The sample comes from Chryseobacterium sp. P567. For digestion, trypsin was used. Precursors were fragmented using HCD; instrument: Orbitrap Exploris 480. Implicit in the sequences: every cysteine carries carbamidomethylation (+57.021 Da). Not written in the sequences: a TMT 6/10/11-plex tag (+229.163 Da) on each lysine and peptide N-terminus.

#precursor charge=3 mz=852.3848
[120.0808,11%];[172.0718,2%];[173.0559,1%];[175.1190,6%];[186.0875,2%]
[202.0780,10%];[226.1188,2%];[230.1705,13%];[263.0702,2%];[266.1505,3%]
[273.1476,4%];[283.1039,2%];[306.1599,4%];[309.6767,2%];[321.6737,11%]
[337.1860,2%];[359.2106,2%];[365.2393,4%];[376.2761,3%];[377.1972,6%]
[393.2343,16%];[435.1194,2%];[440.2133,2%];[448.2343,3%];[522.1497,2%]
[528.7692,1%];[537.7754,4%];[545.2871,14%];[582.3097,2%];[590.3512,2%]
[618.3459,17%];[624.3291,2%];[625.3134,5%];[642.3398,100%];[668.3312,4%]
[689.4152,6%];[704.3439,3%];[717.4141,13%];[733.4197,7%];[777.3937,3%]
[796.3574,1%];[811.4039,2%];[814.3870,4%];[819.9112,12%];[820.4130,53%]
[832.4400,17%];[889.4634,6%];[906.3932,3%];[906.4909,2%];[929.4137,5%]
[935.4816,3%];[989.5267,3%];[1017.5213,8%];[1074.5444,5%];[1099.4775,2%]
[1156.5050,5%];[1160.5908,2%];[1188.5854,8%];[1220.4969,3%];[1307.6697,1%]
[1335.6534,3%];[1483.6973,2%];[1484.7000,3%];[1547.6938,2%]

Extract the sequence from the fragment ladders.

The precursor appears at m/z 852.3848 with charge 3+; its neutral mass is 2554.133 Da.

y ions in order from the C-terminus, measured from water plus a proton (19.018):
y1 175.1190: +156.1012 = R
y2 306.1599: +131.0409 = M
y3 377.1972: +71.0373 = A
y4 448.2343: +71.0371 = A
y5 545.2871: +97.0528 = P
y6 642.3398: +97.0527 = P
y8 814.3870: +172.0472 = maybe D + G; order not shown
y9 929.4137: +115.0267 = D
y ion 1220.4969: +291.0832 = maybe C(+57.02) + M; order not shown
Whole peptide (MH+) minus the last y ion: 1334.64 = a gap that this step does not resolve

For the b series, read from the N-terminus and start from a proton (1.007):
b1 393.2343: +392.2270 = Y with the terminal +229.16
b3 618.3459: +225.1116 = maybe P + Q; order not shown
b4 717.4141: +99.0682 = V
b5 832.4400: +115.0259 = D
b6 889.4634: +57.0234 = G
b7 1017.5213: +128.0579 = Q
b8 1074.5444: +57.0231 = G
b9 1188.5854: +114.0410 = N
b10 1335.6534: +147.0680 = F

So far the sequence reads Y(225.1116 Da)VDGQGNF(291.0832 Da)D(172.0472 Da)PPAAMR, with masses in place of the unread parts.

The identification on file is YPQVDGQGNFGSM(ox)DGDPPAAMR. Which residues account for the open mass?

225.1116: PQ, 225.111 by calculation
291.0832: GSM(ox), 291.089 by calculation
172.0472: GD, 172.048 by calculation
Total: 2554.142 Da calculated, 2554.133 Da from the precursor.

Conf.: 99%
Assigned peaks:
| m/z | ion |
|---|---|
| 120.0808 | immonium F |
| 172.0718 | int. GN |
| 173.0559 | int. DG |
| 175.1190 | y(1) |
| 186.0875 | int. GQ |
| 226.1188 | int. PQ |
| 230.1705 | intact tag |
| 263.0702 | int. M(ox)D |
| 266.1505 | int. PPA |
| 273.1476 | y(5)²⁺ |
| 306.1599 | y(2) |
| 321.6737 | y(6)²⁺ |
| 337.1860 | int. PPAA |
| 365.2393 | a(1) |
| 377.1972 | y(3) |
| 393.2343 | b(1) |
| 435.1194 | int. M(ox)DGD |
| 440.2133 | int. PQVD |
| 448.2343 | y(4) |
| 545.2871 | y(5) |
| 590.3512 | a(3) |
| 618.3459 | b(3) |
| 625.3134 | y(6)-NH3 |
| 642.3398 | y(6) |
| 689.4152 | a(4) |
| 717.4141 | b(4) |
| 814.3870 | y(8) |
| 832.4400 | b(5) |
| 889.4634 | b(6) |
| 929.4137 | y(9) |
| 989.5267 | a(7) |
| 1017.5213 | b(7) |
| 1074.5444 | b(8) |
| 1099.4775 | y(11)-CH4SO |
| 1156.5050 | y(12)-CH4SO |
| 1160.5908 | a(9) |
| 1188.5854 | b(9) |
| 1220.4969 | y(12) |
| 1335.6534 | b(10) |